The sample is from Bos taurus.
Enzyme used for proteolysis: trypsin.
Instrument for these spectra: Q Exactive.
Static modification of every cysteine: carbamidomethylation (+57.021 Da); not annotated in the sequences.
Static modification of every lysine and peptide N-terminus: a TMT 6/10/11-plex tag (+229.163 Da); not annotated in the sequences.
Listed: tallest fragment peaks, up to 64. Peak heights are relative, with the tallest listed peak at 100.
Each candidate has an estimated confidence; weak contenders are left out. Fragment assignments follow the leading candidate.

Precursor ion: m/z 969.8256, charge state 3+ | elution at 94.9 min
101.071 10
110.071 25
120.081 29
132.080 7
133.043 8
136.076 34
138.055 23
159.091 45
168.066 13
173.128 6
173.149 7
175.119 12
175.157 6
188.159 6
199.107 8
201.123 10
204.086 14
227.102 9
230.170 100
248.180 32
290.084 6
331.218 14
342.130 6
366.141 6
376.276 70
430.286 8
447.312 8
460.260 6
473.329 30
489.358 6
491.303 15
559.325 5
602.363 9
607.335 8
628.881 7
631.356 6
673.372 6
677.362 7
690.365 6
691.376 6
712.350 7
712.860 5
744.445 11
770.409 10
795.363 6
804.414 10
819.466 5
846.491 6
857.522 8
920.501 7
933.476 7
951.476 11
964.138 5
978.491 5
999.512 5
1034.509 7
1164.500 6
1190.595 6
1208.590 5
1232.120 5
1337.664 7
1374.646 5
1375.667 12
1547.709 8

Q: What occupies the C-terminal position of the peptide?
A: K, lysine.

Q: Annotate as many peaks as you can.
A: 376.276 [y1]; 491.303 [y2]; 677.362 [y4]; 331.218 [b1]; 430.286 [b2]; 690.365 [b4]; 804.414 [b5]; 951.476 [b6]; 920.501 [b12++]; 933.476 [b6-H2O]; 964.138 [parent-NH3+++]; 120.081 [imm F]; 133.043 [imm C(cam)]; 230.170 [tag ion]

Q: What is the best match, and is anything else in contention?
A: TVMENFVAFVDKCCAADDK
Estimated confidence: 99%